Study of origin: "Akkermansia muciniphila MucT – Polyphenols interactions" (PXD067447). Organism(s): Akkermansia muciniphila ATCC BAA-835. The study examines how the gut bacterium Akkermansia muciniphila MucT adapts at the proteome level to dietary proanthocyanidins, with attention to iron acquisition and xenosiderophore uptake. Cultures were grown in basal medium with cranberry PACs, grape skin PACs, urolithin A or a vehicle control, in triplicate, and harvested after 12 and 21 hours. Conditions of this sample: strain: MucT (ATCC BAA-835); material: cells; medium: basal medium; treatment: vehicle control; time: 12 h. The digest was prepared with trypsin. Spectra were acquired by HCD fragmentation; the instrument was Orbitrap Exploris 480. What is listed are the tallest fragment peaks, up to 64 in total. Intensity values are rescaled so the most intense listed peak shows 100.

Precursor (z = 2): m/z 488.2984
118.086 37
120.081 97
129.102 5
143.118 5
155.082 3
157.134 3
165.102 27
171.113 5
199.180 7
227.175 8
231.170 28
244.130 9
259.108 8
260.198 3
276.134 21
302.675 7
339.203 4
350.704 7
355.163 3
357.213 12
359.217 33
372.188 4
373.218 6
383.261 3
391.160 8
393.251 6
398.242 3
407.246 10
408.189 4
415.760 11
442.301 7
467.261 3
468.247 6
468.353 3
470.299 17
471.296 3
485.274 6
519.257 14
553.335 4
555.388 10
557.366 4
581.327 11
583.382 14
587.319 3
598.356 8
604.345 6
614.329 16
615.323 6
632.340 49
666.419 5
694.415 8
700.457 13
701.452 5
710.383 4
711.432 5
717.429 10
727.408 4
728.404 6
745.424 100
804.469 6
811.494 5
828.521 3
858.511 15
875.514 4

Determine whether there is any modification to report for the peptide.
The answer is no.

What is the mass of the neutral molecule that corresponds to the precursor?
Result 974.582 Da; calc: (m/z − 1.00728) × 2.

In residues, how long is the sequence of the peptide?
8 residues.

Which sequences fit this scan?
FQDKILIV
Certainty: secure, 99%

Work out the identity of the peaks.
{"y(1)": 118.086, "y(2)": 231.170, "y(6)": 700.457, "y(7)": 828.521, "b(2)": 276.134, "b(3)": 391.160, "b(4)": 519.257, "b(5)": 632.340, "b(6)": 745.424, "b(6)++": 373.218, "b(7)": 858.511, "y(7)-NH3": 811.494, "b(2)-NH3": 259.108, "b(5)-H2O": 614.329, "b(6)-H2O": 727.408, "b(6)-NH3": 728.404, "a(5)": 604.345, "a(6)": 717.429, "int(IL-CO)": 199.180, "int(IL)": 227.175, "int(DK)": 244.130, "int(DKI)": 357.213, "int(QDK)": 372.188, "int(KILI)": 468.353, "int(DKIL)": 470.299, "int(QDKI)": 485.274, "immonium F": 120.081}

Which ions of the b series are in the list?
b2, b3, b4, b5, b6 and b7.

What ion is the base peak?
At m/z 745.424 the ion is b(6), which denotes the first 6 residues (FQDKIL), charge 1+.

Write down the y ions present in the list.
y1, y2, y6 and y7.